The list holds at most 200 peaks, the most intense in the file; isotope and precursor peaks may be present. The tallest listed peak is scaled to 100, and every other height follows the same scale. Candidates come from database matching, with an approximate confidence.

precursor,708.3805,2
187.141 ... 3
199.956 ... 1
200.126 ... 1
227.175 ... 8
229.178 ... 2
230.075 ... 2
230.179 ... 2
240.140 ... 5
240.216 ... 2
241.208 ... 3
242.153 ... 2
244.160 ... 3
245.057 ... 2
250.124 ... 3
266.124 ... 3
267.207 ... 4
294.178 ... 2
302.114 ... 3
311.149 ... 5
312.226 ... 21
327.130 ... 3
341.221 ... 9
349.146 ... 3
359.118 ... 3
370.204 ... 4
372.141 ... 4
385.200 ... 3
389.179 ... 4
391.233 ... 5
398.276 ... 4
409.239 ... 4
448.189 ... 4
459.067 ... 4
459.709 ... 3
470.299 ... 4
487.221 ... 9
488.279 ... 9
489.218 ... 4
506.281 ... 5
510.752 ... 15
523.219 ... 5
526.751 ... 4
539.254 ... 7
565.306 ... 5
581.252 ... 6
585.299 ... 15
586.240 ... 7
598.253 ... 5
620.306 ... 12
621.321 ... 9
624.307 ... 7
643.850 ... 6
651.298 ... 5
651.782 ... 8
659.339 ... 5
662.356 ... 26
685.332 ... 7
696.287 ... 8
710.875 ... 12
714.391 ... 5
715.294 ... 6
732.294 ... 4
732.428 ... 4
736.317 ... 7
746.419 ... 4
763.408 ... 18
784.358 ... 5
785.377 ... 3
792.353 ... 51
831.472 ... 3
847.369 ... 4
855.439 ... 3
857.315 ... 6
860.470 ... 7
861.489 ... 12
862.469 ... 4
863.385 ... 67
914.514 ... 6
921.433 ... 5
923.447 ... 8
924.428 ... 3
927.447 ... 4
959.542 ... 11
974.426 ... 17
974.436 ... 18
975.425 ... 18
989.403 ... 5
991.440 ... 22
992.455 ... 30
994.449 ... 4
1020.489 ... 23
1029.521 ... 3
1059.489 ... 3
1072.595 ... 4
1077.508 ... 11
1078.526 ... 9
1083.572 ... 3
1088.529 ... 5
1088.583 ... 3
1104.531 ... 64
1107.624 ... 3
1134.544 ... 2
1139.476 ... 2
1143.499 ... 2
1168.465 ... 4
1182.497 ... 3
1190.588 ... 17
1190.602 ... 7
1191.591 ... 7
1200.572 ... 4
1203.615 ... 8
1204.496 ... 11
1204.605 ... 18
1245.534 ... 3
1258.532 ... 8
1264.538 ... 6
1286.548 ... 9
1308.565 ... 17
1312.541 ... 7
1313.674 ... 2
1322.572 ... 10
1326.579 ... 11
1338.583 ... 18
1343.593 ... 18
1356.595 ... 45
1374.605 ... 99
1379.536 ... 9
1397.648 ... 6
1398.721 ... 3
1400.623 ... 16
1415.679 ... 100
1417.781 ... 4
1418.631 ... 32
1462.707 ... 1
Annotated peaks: 391.23: y3, 620.31: y5, 792.35: y7, 863.39: y8, 991.44: y9, 1104.53: y10, 1203.62: y11, 312.23: b3, 974.43: y9-NH3, 487.22: y9-H2O++, 359.12: internal-AGDD, 370.20: internal-IQAG, 975.43: y9-NH3 M+1
Proposed peptide: LVVIQAGDDNLMK (confidence 0.99)
Precursor mass error: -1.8 ppm; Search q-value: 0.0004; Protein match: Monofunctional C1-tetrahydrofolate synthase, mitochondrial (Mthfd1l, Q3V3R1); Species: Mus musculus; Neutral mass: 1414.746 Da; Specificity: one end was not made by the enzyme

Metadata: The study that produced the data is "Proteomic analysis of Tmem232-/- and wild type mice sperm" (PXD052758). The origin of the sample is Mus musculus. Conditions of this sample: material: sperm from caudal epididymis; time: 8 weeks old; multiplexed genotypes: Tmem232 knockout and wild type. The digesting enzyme was trypsin. The mass spectrometer was timsTOF Pro. The software merged each recognised isotope cluster into one peak at charge 1.